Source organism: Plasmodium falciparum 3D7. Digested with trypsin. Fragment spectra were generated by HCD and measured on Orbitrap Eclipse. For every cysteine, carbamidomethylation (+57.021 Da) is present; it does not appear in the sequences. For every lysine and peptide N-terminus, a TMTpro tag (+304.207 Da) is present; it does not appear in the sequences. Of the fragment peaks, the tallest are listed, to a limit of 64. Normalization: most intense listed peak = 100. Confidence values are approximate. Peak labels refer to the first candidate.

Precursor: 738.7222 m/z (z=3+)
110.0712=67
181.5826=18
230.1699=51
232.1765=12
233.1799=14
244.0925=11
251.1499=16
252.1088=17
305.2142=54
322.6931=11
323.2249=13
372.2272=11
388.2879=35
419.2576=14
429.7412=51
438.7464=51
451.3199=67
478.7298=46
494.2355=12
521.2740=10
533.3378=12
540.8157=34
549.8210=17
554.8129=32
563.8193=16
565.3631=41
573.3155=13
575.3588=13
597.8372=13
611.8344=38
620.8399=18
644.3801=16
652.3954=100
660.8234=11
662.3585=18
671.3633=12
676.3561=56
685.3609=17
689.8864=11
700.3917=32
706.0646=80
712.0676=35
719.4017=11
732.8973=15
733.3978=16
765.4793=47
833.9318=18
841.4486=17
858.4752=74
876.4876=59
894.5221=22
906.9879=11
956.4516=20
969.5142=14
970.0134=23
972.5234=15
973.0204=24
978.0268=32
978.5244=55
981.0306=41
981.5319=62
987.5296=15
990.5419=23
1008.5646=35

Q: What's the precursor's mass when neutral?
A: Result 2213.145 Da; calc: (m/z − 1.00728) × 3.

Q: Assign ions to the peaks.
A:
451.3199	y1
565.3631	y2
652.3954	y3
765.4793	y4
894.5221	y5
1008.5646	y6
573.3155	y7++
419.2576	b1
575.3588	b2
956.4516	b5
478.7298	b5++
660.8234	b8++
644.3801	b3-H3PO4
322.6931	b3-H3PO4++
372.2272	b4-H3PO4++
858.4752	b5-H3PO4
429.7412	b5-H3PO4++
554.8129	b7-H3PO4++
611.8344	b8-H3PO4++
676.3561	b9-H3PO4++
732.8973	b10-H3PO4++
706.0646	parent-H3PO4+++
244.0925	int(NE)
251.1499	int(IH)
252.1088	int(HN)
494.2355	int(IHNE)
110.0712	imm(H)
305.2142	cleaved tag
733.3978	b10-H3PO4++ M+1

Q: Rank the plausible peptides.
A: NRS(+79.97)VDIHNELSNK (very strong, 99%)

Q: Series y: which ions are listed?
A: y1, y2, y3, y4, y5, y6 and y7.

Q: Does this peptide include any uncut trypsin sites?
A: Number missed: 1, directly after R2.

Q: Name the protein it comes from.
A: DNA-(apurinic or apyrimidinic site) endonuclease (APE1, O97240), residues 248 to 260.

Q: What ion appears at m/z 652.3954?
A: The ion observed at m/z 652.3954 is y3. It represents the last 3 residues (SNK), charge 1+.